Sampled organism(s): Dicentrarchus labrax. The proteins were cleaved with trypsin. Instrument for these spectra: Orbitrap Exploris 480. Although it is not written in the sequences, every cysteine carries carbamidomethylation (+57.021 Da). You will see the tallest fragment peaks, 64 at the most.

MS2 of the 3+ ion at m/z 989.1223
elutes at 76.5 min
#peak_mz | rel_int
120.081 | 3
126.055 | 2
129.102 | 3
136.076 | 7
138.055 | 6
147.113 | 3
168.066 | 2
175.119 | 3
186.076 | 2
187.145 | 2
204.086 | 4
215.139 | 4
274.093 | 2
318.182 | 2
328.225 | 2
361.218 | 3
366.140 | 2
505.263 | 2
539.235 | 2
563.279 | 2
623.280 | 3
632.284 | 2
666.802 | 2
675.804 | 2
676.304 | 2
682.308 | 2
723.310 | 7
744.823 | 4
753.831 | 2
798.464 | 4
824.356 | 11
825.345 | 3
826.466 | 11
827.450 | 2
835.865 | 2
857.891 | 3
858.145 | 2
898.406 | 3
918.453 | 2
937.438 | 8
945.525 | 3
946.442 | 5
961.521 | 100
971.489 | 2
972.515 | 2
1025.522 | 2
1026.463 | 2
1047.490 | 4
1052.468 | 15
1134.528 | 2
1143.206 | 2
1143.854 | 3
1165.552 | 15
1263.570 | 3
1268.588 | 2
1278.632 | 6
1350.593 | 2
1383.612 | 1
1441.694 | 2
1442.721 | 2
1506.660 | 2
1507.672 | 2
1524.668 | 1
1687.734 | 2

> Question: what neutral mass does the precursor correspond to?
(m/z − 1.00728) × 3 = 2964.345 Da.

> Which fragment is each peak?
[(175.119, "y1"), (361.218, "y3"), (563.279, "y5"), (723.310, "y6"), (824.356, "y7"), (937.438, "y8"), (1052.468, "y9"), (1165.552, "y10"), (1278.632, "y11"), (1441.694, "y12"), (946.442, "b9"), (1047.490, "b10"), (1134.528, "b11"), (1263.570, "b12"), (632.284, "b12^2"), (1350.593, "b13"), (675.804, "b13^2"), (1524.668, "b15"), (1687.734, "b16"), (623.280, "b12-18^2"), (666.802, "b13-18^2"), (1506.660, "b15-18"), (753.831, "b15-18^2"), (505.263, "int(YILD)"), (136.076, "imm(Y)"), (676.304, "b13^2+i"), (1507.672, "b15-18+i")]

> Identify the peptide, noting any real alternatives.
{"SGSALRDCVTSESSSYILDLTCSDSVR": "secure"}

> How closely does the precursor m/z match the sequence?
m/z calculated: 989.1220. Resulting error: +0.3 ppm.